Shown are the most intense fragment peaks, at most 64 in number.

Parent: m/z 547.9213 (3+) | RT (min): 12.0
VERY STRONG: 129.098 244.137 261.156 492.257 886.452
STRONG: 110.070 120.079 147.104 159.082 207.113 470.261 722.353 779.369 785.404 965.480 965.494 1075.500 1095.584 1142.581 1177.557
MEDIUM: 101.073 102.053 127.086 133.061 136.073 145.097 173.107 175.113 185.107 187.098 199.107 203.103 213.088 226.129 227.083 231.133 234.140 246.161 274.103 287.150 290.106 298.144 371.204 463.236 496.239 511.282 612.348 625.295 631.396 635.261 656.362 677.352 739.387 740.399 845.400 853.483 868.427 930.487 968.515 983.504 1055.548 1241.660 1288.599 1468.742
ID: SFTEPDPEHEGQLR
Match probability: 0.65
Could also be: -
Peak annotations: imm(H) = 110.070 | imm(F) = 120.079 | a2 = 207.113 | y6-NH3 = 722.353 | y6 = 739.387 | y7 = 868.427 | y8 = 965.480 | y10 = 1177.557 | y11-H2O = 1288.599

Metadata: Digestion was done with trypsin.